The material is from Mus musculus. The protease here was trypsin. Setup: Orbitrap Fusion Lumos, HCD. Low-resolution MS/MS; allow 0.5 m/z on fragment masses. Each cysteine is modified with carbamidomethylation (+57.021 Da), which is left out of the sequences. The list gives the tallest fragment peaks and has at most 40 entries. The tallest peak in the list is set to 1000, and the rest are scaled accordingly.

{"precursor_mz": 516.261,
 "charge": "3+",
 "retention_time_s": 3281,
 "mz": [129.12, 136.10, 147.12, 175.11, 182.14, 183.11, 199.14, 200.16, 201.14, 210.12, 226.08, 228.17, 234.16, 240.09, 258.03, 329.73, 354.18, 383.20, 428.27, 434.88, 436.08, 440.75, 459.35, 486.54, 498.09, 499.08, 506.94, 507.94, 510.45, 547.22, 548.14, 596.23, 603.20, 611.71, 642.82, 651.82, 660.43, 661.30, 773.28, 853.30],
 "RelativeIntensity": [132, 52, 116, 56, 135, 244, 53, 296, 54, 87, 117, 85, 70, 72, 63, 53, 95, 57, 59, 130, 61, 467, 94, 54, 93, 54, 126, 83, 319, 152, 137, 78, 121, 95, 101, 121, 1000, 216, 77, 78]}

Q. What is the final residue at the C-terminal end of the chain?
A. Lysine, written K.

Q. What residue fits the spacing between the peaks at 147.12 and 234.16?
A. Taking the difference yields 87.04, in agreement with serine (S), residue mass 87.03.

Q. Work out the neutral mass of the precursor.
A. M = (m/z − 1.00728) × 3 = 1545.761 Da.

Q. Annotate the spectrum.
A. {"129.12": "y1-H2O", "147.12": "y1", "200.16": "a2", "210.12": "b2-H2O", "228.17": "b2", "234.16": "y2", "440.75": "y11^3", "510.45": "precursor-H2O^3", "596.23": "y5", "611.71": "y10^2", "660.43": "y11^2", "853.30": "y7"}

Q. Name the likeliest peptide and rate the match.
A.
1. QVPQKLEQCMASK - very high

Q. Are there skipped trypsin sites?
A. The count is 1, after K5.

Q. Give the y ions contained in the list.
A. y1, y2, y5, y7, y10 and y11.